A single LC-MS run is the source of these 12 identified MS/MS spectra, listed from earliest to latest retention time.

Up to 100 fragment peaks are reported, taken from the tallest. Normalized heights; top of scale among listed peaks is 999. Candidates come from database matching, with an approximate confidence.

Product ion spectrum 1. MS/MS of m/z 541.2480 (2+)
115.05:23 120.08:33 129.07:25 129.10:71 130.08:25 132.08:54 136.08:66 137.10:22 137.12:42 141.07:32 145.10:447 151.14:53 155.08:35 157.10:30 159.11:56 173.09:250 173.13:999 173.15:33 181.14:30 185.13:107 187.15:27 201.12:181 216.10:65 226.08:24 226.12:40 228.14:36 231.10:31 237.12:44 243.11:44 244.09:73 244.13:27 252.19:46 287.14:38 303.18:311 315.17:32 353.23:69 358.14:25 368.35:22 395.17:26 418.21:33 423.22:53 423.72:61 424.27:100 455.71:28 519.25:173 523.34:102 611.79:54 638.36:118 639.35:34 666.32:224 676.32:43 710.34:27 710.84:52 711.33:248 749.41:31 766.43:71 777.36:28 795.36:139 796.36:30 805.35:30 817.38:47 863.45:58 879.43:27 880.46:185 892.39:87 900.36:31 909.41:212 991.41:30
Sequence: TANEFTDQR
Posterior probability: 99%
Mods: none
Calculated mass: 1080.4836 Da
Cleavages seen: 6 of 8
Precursor neutral mass: 1080.481 Da
Fragment annotation:
y2: 303.18
y3: 418.21
y4: 519.25
y5: 666.32
y6: 795.36
y7: 909.41
b2: 173.09
b3: 287.14
y6-H2O: 777.36
b2-H2O: 155.08
a2: 145.10
immonium F: 120.08

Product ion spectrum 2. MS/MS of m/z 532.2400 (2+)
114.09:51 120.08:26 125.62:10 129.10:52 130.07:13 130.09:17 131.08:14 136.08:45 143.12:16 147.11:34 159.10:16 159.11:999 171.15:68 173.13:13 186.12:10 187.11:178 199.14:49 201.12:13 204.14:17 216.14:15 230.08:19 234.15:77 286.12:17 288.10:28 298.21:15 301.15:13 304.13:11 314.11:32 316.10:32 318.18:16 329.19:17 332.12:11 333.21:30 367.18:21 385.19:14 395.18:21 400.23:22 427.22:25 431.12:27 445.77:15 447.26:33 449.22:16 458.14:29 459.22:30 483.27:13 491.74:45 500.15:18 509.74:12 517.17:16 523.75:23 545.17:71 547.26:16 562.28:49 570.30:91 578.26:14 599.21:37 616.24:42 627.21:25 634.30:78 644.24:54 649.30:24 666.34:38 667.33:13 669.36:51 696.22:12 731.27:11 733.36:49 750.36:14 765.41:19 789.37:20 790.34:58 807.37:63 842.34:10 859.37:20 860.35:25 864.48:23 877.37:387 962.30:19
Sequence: SVSC[+125.0477]DNVSK
Posterior probability: 90%
Precursor neutral mass: 1062.465 Da
Fragment annotation:
y1: 147.11
y2: 234.15
y3: 333.21
y4: 447.26
y5: 562.28
y6: 790.34
y7: 877.37
b2: 187.11
b6: 731.27
y1-H2O: 129.10
y1-NH3: 130.09
y2-H2O: 216.14
y7-H2O: 859.37
y7-NH3: 860.35
b5-H2O: 599.21
a2: 159.11
internal-DN: 230.08
internal-SC[+125.0477]-CO: 288.10
internal-NVS: 301.15
internal-SC[+125.0477]: 316.10
internal-SC[+125.0477]D: 431.12
internal-C[+125.0477]DN: 458.14
internal-SC[+125.0477]DN: 545.17

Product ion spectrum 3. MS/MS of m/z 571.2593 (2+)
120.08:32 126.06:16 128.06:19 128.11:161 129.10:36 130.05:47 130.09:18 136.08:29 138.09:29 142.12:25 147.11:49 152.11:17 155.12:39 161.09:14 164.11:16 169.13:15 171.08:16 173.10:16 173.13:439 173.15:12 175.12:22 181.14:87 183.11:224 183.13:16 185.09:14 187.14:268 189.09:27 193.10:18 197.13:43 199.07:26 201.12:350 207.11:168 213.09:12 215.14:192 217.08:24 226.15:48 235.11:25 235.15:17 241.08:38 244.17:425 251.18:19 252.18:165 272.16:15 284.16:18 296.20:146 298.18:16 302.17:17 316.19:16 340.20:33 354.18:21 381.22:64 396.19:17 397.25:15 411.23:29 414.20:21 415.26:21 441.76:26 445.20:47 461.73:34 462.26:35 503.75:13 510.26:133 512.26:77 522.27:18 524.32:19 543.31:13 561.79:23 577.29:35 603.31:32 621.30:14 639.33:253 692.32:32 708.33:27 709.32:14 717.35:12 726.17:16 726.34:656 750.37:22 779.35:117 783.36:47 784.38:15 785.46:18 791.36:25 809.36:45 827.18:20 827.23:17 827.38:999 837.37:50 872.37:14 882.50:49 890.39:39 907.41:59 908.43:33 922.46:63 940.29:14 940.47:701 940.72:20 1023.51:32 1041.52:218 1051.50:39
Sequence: SFQSDDSSLR
Posterior probability: 90%
Mods: none
Calculated mass: 1140.5047 Da
Cleavages seen: 6 of 9
Precursor neutral mass: 1140.504 Da
Fragment annotation:
y1: 175.12
y4: 462.26
y5: 577.29
y6: 692.32
y7: 779.35
y8: 907.41
b2: 235.11
y8-NH3: 890.39
y8-H2O 2+: 445.20
a2: 207.11
immonium F: 120.08

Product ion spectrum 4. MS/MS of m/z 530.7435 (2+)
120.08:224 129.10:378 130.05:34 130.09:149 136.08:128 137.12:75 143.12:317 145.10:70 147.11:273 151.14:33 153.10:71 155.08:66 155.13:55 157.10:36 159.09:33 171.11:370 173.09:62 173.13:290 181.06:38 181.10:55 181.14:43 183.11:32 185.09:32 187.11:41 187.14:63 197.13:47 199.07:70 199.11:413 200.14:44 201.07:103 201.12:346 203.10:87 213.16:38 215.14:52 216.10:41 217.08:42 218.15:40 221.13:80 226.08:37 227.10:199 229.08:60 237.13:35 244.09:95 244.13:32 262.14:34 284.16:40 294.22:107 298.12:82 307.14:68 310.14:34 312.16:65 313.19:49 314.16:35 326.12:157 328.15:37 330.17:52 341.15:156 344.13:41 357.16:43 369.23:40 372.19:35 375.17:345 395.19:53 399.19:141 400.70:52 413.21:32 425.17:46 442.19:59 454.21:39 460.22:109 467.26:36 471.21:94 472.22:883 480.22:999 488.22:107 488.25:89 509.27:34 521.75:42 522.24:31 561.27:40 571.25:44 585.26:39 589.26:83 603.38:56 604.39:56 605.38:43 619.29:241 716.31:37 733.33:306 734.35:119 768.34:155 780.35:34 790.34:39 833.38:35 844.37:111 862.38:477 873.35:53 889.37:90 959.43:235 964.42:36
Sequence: TPENFPC[+125.0477]K
Posterior probability: 90%
Precursor neutral mass: 1059.472 Da
Fragment annotation:
y1: 147.11
y2: 375.17
y3: 472.22
y4: 619.29
y5: 733.33
y6: 862.38
y7: 959.43
y7 2+: 480.22
b2: 199.11
b3: 328.15
b4: 442.19
b5: 589.26
y1-H2O: 129.10
y1-NH3: 130.09
y2-H2O: 357.16
y3-H2O: 454.21
y5-NH3: 716.31
y6-H2O: 844.37
y7-H2O 2+: 471.21
b2-H2O: 181.10
b3-H2O: 310.14
b5-H2O: 571.25
a2: 171.11
internal-EN-CO: 216.10
internal-EN-H2O: 226.08
internal-PE: 227.10
internal-EN: 244.09
internal-PC[+125.0477]-CO: 298.12
internal-PC[+125.0477]: 326.12
internal-PEN: 341.15
internal-PENF: 488.22
internal-PENFP: 585.26
immonium F: 120.08

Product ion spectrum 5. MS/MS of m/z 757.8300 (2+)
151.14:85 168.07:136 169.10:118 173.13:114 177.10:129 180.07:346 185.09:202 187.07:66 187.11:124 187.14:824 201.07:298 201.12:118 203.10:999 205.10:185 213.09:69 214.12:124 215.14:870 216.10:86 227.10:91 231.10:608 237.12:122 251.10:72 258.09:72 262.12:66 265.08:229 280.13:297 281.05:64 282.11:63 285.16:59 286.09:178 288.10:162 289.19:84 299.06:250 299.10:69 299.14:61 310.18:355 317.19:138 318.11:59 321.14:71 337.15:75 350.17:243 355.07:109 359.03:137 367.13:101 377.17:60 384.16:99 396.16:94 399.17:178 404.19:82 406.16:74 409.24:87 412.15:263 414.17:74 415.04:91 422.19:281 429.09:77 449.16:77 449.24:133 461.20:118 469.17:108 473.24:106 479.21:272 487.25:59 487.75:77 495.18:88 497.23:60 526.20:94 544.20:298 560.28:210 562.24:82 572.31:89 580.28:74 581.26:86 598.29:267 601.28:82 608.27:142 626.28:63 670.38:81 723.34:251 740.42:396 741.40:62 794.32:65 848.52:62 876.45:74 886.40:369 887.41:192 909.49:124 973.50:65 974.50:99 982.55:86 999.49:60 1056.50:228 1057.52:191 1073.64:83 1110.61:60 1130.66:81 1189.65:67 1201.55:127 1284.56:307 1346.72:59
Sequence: TEC[+125.0477]GLYYSYYK
Posterior probability: 90%
Precursor neutral mass: 1513.645 Da
Fragment annotation:
y2: 310.18
y3: 473.24
y4: 560.28
y5: 723.34
y6: 886.40
y7: 999.49
y8: 1056.50
y9: 1284.56
b2: 231.10
b2-H2O: 213.09
a2: 203.10
internal-YYS-H2O: 396.16
internal-C[+125.0477]GL: 399.17
internal-YYS: 414.17

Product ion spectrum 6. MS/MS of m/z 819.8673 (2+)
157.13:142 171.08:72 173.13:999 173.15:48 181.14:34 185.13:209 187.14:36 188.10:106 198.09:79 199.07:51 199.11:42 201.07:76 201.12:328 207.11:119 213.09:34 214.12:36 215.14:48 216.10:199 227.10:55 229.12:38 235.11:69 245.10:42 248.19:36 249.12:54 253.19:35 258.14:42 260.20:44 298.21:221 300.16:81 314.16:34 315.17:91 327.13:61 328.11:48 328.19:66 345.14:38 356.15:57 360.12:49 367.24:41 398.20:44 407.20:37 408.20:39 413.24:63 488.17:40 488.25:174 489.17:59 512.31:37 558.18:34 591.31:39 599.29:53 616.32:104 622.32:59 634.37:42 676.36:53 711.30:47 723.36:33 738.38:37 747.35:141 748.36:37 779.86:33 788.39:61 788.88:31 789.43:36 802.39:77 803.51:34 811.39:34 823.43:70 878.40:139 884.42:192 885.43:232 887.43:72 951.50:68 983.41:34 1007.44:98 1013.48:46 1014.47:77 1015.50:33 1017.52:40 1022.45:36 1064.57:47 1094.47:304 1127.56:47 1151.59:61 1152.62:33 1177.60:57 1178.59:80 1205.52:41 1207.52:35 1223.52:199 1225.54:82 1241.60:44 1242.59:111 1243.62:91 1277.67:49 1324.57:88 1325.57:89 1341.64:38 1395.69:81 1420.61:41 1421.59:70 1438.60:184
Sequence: TVNTESEMMQC[+125.0477]LK
Posterior probability: 90%
Precursor neutral mass: 1637.720 Da
Fragment annotation:
y2: 260.20
y3: 488.25
y4: 616.32
y5: 747.35
y6: 878.40
y7: 1007.44
y8: 1094.47
y9: 1223.52
y10: 1324.57
y11: 1438.60
b2: 201.12
b3: 315.17
y4-NH3: 599.29
y9-H2O: 1205.52
y11-H2O: 1420.61
y11-NH3: 1421.59
y11-NH3 2+: 711.30
b4-H2O: 398.20
a2: 173.13
internal-NTE-H2O: 327.13
internal-NTE: 345.14
y10 M+1: 1325.57

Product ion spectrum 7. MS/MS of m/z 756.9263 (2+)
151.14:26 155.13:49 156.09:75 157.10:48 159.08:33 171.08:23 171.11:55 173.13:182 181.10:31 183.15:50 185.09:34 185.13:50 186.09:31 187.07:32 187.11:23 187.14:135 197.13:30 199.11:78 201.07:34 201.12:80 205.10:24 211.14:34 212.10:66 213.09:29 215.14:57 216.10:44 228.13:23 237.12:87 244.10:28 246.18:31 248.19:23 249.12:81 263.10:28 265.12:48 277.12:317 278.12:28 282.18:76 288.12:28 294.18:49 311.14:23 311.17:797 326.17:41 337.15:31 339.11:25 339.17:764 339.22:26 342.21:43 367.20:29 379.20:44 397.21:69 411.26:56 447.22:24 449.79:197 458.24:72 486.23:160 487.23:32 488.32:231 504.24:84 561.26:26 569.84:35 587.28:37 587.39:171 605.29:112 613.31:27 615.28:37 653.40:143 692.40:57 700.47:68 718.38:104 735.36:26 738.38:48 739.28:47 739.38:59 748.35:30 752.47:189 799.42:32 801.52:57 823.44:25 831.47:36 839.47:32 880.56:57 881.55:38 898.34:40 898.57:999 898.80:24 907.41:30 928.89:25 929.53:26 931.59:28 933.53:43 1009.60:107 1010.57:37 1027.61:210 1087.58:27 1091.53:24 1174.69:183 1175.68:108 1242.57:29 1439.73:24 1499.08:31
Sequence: (-17.03)-QAGVFEPTIVK(+114.04)VK
Posterior probability: 85%
Other contenders: (-17.03)-QAGVFEPTIVKVK(+114.04) (15%)
The site of the modification is ambiguous.
Mods: cyclisation to pyroglutamate on the N-terminus and a diglycine remnant of ubiquitin on K11
Calculated mass: 1511.8348 Da
Cleavages seen: 8 of 12
Precursor neutral mass: 1511.838 Da
Fragment annotation for the first candidate:
y2: 246.18
y3: 488.32
y4: 587.39
y5: 700.47
y6: 801.52
y7: 898.57
y7 2+: 449.79
y8: 1027.61
y9: 1174.69
b4: 339.17
b5: 486.23
b6: 615.28
y7-H2O: 880.56
y7-NH3: 881.55
y8-H2O: 1009.60
y12-H2O 2+: 692.40
a3: 212.10
a4: 311.17
a5: 458.24
a6: 587.28
internal-GV: 157.10
internal-PT-CO: 171.11
internal-PT-H2O: 181.10
internal-TI-CO: 187.14
internal-TI-H2O: 197.13
internal-PT: 199.11
internal-TI: 215.14
internal-AGV: 228.13
internal-FE-CO: 249.12
internal-FE: 277.12
internal-VK(+114.04): 342.21
internal-PTIV: 411.26
internal-PTIVK(+114.04): 653.40
internal-PTIVK(+114.04)V: 752.47

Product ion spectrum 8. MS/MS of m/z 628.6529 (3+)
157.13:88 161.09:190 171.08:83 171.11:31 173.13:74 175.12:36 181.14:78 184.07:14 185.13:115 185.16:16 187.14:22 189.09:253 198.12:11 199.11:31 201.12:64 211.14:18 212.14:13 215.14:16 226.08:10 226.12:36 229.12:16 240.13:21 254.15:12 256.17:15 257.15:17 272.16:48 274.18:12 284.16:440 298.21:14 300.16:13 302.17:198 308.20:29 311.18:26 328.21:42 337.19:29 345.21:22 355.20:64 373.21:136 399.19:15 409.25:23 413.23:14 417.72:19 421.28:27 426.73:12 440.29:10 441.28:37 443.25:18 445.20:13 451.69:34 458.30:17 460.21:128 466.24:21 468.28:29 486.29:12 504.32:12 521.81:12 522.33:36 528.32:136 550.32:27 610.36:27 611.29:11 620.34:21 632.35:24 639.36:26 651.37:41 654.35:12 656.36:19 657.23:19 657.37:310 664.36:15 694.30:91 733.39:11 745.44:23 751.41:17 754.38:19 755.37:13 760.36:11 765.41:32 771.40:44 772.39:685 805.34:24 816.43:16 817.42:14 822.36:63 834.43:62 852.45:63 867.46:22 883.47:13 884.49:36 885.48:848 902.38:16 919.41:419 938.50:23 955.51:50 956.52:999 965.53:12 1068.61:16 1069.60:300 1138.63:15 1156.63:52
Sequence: TPPLLENSLPQC[+125.0477]YQR
Posterior probability: 90%
Precursor neutral mass: 1882.937 Da
Fragment annotation:
y1: 175.12
y3: 466.24
y4: 694.30
y5: 822.36
y6: 919.41
y6 2+: 460.21
b2: 199.11
b4: 409.25
b5: 522.33
b6: 651.37
b7: 765.41
b8: 852.45
b9: 965.53
y6-NH3: 902.38
y6-NH3 2+: 451.69
b5-H2O: 504.32
b8-H2O: 834.43
a2: 171.11

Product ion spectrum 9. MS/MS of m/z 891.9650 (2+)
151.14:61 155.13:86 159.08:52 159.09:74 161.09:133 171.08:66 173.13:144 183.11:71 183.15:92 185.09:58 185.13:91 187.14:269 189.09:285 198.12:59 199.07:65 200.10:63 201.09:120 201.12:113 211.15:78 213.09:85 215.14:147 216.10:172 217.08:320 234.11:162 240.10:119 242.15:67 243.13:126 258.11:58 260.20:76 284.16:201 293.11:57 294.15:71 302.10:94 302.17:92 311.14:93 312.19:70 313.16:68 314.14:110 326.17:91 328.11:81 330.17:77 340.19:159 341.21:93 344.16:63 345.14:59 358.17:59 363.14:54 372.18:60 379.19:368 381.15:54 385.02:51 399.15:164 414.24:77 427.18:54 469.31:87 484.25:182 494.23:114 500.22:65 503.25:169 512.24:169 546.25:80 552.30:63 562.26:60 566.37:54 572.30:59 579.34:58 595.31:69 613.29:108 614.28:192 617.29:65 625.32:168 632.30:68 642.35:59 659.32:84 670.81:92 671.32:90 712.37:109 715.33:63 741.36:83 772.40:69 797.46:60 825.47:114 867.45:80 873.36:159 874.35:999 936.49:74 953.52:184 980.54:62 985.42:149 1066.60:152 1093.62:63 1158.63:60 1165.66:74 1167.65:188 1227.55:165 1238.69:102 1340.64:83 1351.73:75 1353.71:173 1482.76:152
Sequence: ADDPLLK(+114.04)LLQEAQQS
Posterior probability: 99%
Mods: a diglycine remnant of ubiquitin on K7
Calculated mass: 1781.9159 Da
Cleavages seen: 9 of 14
Precursor neutral mass: 1781.915 Da
Fragment annotation:
y2: 234.11
y5: 562.26
y9: 1158.63
b3: 302.10
b4: 399.15
b5: 512.24
b6: 625.32
b7: 867.45
b8: 980.54
b9: 1093.62
y2-H2O: 216.10
y2-NH3: 217.08
y3-H2O: 344.16
y3-NH3: 345.14
b4-H2O: 381.15
b5-H2O: 494.23
a2: 159.08

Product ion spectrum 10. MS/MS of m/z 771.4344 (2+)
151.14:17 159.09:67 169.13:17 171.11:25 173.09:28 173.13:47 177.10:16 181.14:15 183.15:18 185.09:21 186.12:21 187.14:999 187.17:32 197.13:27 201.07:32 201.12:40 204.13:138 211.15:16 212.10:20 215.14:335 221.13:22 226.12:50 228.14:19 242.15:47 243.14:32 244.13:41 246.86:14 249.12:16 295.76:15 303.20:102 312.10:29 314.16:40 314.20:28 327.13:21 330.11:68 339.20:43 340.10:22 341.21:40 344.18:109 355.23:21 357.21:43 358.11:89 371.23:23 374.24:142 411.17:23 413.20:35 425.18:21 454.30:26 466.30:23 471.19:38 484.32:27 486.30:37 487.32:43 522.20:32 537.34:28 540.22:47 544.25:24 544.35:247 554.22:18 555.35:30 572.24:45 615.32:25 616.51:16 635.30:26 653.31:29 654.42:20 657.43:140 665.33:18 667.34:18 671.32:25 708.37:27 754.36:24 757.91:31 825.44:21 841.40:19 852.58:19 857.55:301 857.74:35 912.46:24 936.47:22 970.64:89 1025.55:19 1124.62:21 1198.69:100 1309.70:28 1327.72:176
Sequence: TIEC[+125.0477]ISLIGLAVGK
Posterior probability: 90%
Precursor neutral mass: 1540.854 Da
Fragment annotation:
y2: 204.13
y3: 303.20
y4: 374.24
y5: 487.32
y6: 544.35
y7: 657.43
y9: 857.55
y10: 970.64
y11: 1198.69
y12: 1327.72
b2: 215.14
b3: 344.18
b4: 572.24
y2-H2O: 186.12
y4-NH3: 357.21
b2-H2O: 197.13
b4-H2O: 554.22
a2: 187.14
a4: 544.25
internal-IG: 171.11
internal-IS-CO: 173.13
internal-IS: 201.12
internal-AVG: 228.14
internal-GLA: 242.15
internal-EC[+125.0477]-CO: 330.11
internal-EC[+125.0477]-H2O: 340.10
internal-IGLA: 355.23
internal-EC[+125.0477]: 358.11
internal-IEC[+125.0477]: 471.19

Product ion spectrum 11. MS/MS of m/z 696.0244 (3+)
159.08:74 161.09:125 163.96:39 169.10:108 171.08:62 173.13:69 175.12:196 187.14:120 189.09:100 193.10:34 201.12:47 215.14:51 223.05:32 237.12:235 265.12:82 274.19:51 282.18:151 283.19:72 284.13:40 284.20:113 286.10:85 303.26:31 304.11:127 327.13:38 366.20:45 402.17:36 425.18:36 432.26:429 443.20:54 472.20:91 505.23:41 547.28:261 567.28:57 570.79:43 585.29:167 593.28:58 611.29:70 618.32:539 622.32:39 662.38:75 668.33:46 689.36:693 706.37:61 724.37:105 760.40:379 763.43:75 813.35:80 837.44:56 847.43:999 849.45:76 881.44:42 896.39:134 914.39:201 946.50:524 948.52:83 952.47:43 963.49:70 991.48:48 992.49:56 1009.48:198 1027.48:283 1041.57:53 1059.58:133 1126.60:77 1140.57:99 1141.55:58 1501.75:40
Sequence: TSDPALC[+125.0477]TLIVSAAADSAVR
Posterior probability: 90%
Precursor neutral mass: 2085.051 Da
Fragment annotation:
y1: 175.12
y2: 274.19
y4: 432.26
y5: 547.28
y6: 618.32
y7: 689.36
y8: 760.40
y9: 847.43
y10: 946.50
y11: 1059.58
b2: 189.09
b3: 304.11
b5: 472.20
b6: 585.29
b7: 813.35
b8: 914.39
b9: 1027.48
b10: 1140.57
y11-H2O: 1041.57
b2-H2O: 171.08
b3-H2O: 286.10
b6-H2O: 567.28
b8-H2O: 896.39
a2: 161.09
internal-SA: 159.08
internal-PA: 169.10
internal-TL-CO: 187.14
internal-TL: 215.14
internal-PAL: 282.18
internal-DPA: 284.13
internal-LC[+125.0477]T: 443.20
internal-PALC[+125.0477]TL: 724.37

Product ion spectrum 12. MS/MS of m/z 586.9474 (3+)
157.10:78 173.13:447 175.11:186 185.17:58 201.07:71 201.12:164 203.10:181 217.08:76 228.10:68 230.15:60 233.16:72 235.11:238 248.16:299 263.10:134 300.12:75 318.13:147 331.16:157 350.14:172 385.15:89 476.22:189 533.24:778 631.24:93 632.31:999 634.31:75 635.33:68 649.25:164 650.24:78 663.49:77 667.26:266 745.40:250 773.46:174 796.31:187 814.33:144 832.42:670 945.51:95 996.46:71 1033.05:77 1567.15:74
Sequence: TTDFSDFLSIVGC[+125.0477]TK
Posterior probability: 90%
Precursor neutral mass: 1757.820 Da
Fragment annotation:
y2: 248.16
y3: 476.22
y4: 533.24
y5: 632.31
y6: 745.40
y7: 832.42
y8: 945.51
b2: 203.10
b3: 318.13
b6: 667.26
b7: 814.33
y2-H2O: 230.15
b3-H2O: 300.12
b6-H2O: 649.25
b7-H2O: 796.31
a2: 175.11
internal-VG: 157.10
internal-LS-CO: 173.13
internal-LS: 201.12
internal-TD: 217.08
internal-FS: 235.11
internal-DF: 263.10
internal-DFS: 350.14
internal-VGC[+125.0477]: 385.15

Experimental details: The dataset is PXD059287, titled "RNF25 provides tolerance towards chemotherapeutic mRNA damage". Sample origin: Homo sapiens. The study asks how cells tolerate RNA damage caused by the chemotherapeutic nucleoside analogue azacytidine, and identifies RNF25 as a resistance factor and GCN1/GCN2 as mediators of the integrated stress response. Triple-SILAC-labelled HAP1 cells of different genotypes (control AAVS, RNF25, GCN1 or GCN2 knockout) were treated with cytidine or azacytidine for 4 hours. Labels were pooled, and ubiquitylome (diGly) and phosphoproteome enrichments were analysed. Experimental condition: strain: HAP1; material: cells; dose: 5 µM; time: 4 hours; extract: diGly (ubiquitin remnant) peptide enrichment. Cleavage enzyme: trypsin. Mass spectrometer Q Exactive Plus, fragmentation HCD.